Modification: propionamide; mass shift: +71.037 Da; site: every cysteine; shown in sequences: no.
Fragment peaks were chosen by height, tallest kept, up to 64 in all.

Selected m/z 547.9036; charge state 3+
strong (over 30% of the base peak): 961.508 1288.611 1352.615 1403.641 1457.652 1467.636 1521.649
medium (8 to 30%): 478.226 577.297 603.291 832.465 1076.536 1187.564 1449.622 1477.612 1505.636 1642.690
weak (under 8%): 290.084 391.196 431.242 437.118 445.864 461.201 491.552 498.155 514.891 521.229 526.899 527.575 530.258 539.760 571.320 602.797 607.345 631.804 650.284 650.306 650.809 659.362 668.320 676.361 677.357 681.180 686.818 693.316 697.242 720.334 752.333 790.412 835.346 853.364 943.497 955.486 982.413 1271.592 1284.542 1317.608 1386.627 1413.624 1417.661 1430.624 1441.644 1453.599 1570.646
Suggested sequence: CDM[Oxidation]EDERVVSSER (0.99)
Theoretical neutral mass: 1640.6770 Da
Matched intensity: 50%
Cleavages seen: 10 of 12
Protein: Ras-related protein Rab-3A (RAB3A, P20336)
Protein's organism: Homo sapiens
Residues whose order the peaks leave open: S11-R13
Assignments:
290.084,b2
391.196,y3
437.118,b3
461.201,y4-NH3
478.226,y4
530.258,y9-NH3++
577.297,y5
603.291,y10++
676.361,y6
681.180,b5
832.465,y7
943.497,y8-H2O
961.508,y8
1076.536,y9
1187.564,y10-H2O
1288.611,y11-CH4SO
1352.615,y11
1403.641,y12-CH4SO
1449.622,y12-H2O
1467.636,y12

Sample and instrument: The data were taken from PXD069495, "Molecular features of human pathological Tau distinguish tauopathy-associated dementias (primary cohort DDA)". Sample source (organism): Homo sapiens. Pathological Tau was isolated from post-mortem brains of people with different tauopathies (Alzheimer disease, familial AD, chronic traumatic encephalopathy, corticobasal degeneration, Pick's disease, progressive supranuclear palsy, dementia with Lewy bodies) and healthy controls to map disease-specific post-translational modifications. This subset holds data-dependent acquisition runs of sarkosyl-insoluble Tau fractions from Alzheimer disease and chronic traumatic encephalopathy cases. Recorded for this sample: material: cerebral cortex; clinical group: Alzheimer disease; extract: sarkosyl-insoluble fraction. The proteins had been digested by trypsin. Measurements were performed with timsTOF Pro as the instrument.